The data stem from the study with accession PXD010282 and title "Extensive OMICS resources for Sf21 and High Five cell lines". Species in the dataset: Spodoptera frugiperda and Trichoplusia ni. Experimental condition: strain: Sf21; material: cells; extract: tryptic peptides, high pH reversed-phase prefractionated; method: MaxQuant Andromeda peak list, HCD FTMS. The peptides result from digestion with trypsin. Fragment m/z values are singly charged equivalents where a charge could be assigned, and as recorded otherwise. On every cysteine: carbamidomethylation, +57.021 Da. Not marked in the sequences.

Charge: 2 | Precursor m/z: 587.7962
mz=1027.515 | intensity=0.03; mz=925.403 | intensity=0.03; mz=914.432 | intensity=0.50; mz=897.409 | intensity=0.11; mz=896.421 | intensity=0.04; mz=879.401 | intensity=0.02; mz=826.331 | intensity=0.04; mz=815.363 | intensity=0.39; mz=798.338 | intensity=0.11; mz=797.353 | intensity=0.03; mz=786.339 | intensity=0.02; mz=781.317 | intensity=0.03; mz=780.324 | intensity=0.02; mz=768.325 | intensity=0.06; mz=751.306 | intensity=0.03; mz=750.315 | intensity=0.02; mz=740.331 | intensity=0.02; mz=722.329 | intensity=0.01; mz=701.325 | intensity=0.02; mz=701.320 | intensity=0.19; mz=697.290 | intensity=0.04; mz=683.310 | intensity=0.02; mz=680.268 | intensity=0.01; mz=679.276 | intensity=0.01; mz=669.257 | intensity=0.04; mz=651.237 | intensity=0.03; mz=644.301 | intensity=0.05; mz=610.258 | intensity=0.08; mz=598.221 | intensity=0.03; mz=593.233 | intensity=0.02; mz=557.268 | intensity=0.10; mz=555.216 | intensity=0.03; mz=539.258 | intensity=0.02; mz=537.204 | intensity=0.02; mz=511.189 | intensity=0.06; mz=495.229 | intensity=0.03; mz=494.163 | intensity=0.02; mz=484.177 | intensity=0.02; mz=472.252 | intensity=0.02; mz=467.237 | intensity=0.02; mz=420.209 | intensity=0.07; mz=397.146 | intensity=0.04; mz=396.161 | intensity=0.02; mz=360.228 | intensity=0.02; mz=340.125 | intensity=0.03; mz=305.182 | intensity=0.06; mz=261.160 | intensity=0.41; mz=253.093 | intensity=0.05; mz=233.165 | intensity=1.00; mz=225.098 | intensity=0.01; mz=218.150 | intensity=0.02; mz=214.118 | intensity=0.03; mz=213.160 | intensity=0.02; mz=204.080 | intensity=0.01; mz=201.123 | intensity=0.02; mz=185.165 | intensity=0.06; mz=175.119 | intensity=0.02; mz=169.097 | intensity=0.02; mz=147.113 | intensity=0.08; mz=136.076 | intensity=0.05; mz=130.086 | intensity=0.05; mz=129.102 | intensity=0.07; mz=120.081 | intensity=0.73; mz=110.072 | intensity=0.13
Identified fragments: {"110.072": "imm H", "120.081": "imm F", "129.102": "y1-H2O", "130.086": "y1-NH3", "147.113": "y1", "185.165": "int. IV-CO", "201.123": "y2-NH3", "213.160": "int. IV", "214.118": "int. VN", "218.150": "y2", "225.098": "int. SH", "233.165": "a2", "253.093": "int. HD", "261.160": "b2", "305.182": "y3", "340.125": "int. SHD", "360.228": "b3", "396.161": "int. NGSH", "397.146": "int. GSHD", "420.209": "y4", "539.258": "y5-H2O", "557.268": "y5", "644.301": "y6", "683.310": "y7-H2O", "701.320": "y7", "797.353": "y8-H2O", "798.338": "y8-NH3", "815.363": "y8", "896.421": "y9-H2O", "897.409": "y9-NH3", "914.432": "y9", "1027.515": "y10"}
What it could be: {"FIVNGSHDSAK": "99%"}
PTMs: none
Chemical formula: C51H79N15O17
Theoretical neutral mass: 1173.5778 Da
Bonds covered: 10 of 10
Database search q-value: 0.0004
Order taken from the database: none